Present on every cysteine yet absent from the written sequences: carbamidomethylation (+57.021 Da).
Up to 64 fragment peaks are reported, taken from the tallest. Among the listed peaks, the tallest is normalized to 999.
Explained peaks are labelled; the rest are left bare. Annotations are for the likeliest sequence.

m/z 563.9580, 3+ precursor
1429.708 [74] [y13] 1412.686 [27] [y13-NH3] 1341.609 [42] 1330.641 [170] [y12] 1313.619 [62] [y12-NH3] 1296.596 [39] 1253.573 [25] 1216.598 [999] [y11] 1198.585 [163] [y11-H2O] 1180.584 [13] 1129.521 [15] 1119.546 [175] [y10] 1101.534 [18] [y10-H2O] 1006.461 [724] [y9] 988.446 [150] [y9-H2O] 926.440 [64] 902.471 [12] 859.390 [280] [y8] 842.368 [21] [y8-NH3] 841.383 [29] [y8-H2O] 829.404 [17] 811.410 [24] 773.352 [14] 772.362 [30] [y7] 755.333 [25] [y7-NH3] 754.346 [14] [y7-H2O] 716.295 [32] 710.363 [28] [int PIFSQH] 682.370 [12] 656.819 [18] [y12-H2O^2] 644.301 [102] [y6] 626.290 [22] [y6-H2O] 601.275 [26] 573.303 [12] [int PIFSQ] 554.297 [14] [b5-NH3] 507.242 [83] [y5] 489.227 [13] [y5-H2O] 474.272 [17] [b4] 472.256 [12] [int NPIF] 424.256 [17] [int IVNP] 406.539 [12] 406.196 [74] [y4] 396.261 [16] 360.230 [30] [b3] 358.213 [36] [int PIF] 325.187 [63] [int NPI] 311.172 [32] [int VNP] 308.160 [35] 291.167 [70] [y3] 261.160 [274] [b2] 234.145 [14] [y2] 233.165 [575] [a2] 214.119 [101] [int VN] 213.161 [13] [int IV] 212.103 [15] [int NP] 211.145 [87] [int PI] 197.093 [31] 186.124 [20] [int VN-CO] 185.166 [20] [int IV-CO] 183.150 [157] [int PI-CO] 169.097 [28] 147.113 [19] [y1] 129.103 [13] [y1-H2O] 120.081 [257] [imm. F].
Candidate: FIVNPIFSQHTN[Deamidated]GSK
Confidence: 99%
Could also be: none in contention
PTMs: deamidation on N12
Formula: C77H116N20O23
Calculated mass: 1688.8522 Da
Error: -0.0 ppm
Bond coverage: 13 of 14
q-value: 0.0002
Species: Trichoplusia ni

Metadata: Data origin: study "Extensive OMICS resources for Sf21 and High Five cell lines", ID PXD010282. Species listed for the study: Spodoptera frugiperda and Trichoplusia ni. The sample: strain: High Five; material: cells; extract: tryptic peptides, high pH reversed-phase prefractionated; method: MaxQuant Andromeda peak list, HCD FTMS. Proteins were subjected to digestion with trypsin. Fragment m/z values are singly charged equivalents where a charge could be assigned, and as recorded otherwise.